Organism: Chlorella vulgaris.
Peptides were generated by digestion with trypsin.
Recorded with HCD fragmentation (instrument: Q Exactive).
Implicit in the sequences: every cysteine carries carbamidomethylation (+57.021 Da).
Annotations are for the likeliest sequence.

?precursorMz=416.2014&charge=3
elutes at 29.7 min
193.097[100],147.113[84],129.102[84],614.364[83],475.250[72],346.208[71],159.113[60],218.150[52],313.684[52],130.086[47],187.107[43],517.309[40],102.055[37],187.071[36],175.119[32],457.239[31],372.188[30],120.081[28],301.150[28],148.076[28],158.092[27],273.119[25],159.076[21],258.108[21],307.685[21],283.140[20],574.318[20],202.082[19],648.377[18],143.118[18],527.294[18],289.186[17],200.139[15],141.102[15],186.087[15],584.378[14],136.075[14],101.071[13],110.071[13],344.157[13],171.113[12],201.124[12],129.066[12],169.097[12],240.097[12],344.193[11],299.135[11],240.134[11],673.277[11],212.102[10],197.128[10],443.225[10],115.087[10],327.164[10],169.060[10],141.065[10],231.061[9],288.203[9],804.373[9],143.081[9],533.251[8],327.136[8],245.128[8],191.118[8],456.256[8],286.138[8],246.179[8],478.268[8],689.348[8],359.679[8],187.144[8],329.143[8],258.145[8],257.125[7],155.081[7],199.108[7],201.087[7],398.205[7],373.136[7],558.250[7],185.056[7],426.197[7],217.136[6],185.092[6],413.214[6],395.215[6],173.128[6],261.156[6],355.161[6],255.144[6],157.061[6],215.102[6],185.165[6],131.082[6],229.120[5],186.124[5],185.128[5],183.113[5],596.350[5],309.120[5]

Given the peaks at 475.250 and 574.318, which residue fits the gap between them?
Gap 99.068: valine (V), residue mass 99.068.

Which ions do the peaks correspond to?
y1 +K at 147.113, y2 +A at 218.150, y3 +A at 289.186, y4 +G at 346.208, y5 +E at 475.250, y6 +V at 574.318, y7 +D at 689.348, y8 +D at 804.373, b2 +VS at 187.107, b3 +N at 301.150, b4 +A at 372.188, b5 +A at 443.225, b6 +D at 558.250, b7 +D at 673.277, y1-H2O at 129.102, y1-NH3 at 130.086, y2-H2O at 200.139, y2-NH3 at 201.124, y5-H2O at 457.239, b2-H2O at 169.097, b3-H2O at 283.140, b4-NH3 at 355.161, b5-NH3 at 426.197, a2 at 159.113, a4 at 344.193, int(NAA) at 257.125, int(AAD) at 258.108, int(SNA) at 273.119, int(VEG) at 286.138, int(EGAA) at 329.143, int(SNAA) at 344.157, int(AADD) at 373.136, E immonium at 102.055

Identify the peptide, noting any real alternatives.
VSNAADDVEGAAK
Match confidence: 99%

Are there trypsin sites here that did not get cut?
No site was missed.